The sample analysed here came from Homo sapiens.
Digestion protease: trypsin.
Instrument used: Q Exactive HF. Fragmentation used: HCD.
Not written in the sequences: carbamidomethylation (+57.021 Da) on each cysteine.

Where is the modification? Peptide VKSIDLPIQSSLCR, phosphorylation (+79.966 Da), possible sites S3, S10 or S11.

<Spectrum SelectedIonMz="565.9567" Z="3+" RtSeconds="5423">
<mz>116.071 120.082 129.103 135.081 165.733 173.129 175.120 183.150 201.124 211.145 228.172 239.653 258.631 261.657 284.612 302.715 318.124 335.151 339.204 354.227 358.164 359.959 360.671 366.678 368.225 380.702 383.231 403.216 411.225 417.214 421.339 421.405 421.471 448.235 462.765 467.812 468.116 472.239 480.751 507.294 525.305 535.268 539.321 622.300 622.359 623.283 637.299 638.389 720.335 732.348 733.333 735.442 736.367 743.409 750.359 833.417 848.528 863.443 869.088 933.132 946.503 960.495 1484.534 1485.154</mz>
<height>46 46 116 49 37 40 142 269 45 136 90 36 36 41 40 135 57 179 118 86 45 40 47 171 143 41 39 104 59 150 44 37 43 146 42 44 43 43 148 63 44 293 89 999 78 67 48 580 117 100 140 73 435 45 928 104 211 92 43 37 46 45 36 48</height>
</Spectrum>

Ion(s) y5 at 622.300, b6 at 736.367 and y6 at 750.359: match for S3, no match for S10. y5 at 622.300, b6 at 736.367 and y6 at 750.359: consistent with S3, not with S11. The modified residue is S3: VKS[Phospho]IDLPIQSSLCR.

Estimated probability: 99%
Fragment matches:
ion	m/z
int. SL-CO	173.13
y1	175.12
int. SL	201.12
b2-NH3	211.15
b2	228.17
y2-NH3	318.12
y2	335.15
int. PIQ	339.20
y6-H2O++	366.68
b7-H3PO4++	368.23
b7++	417.21
y3	448.24
y8-NH3++	472.24
y8++	480.75
b5-H3PO4	525.31
y4	535.27
y5	622.30
b5	623.28
b6-H3PO4	638.39
y6-H2O	732.35
y6-NH3	733.33
b7-H3PO4	735.44
b6	736.37
y6	750.36
b7	833.42
b8-H3PO4	848.53
y7	863.44
b8	946.50
y8	960.50